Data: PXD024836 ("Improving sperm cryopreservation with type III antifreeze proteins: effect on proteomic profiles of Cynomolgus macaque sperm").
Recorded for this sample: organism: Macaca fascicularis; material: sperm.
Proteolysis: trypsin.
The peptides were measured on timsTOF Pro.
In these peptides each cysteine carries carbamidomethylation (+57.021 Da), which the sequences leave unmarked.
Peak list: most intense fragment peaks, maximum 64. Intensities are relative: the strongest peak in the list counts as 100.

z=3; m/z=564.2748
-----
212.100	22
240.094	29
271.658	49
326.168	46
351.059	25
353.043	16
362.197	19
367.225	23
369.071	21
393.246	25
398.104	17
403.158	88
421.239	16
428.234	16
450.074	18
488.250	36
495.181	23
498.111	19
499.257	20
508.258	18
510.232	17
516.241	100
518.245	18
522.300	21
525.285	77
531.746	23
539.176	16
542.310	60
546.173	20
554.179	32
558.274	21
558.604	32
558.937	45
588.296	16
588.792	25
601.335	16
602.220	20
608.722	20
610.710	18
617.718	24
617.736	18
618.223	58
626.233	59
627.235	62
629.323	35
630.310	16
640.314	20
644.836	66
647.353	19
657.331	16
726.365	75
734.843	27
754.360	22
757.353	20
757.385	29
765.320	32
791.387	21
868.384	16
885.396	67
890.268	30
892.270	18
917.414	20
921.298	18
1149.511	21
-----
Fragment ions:
y4	542.310
y4(2+)	271.658
y5 +D	657.331
y8(2+) +QYN	531.746
y9(2+) +L	588.296
y10(2+) +L	644.836
y11(2+) +Y	726.365
b2 +QE(-h2o)	240.094
b3 +Y	403.158
b4 +L	516.241
b5 +L	629.323
b6 +Q	757.385
b9 +YND	1149.511
y3-NH3	428.234
y4-NH3	525.285
y5-NH3	640.314
y6-NH3	754.360
y7-NH3	917.414
a2	212.100
precursor-H2O(3+)	558.274
precursor-NH3(3+)	558.604
precursor-NH3(3+) isotope	558.937
Top hit: QE(-h2o)YLLQYNDPNRR
Estimated confidence: very likely, 90%
Chemical formula: C74H111N23O23
Explained intensity: 45%
Bond coverage: 7 of 12
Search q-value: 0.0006
Measured neutral mass: 1689.803 Da
Order not shown by the fragments: Q1-E2, Y7-N8, P10-R13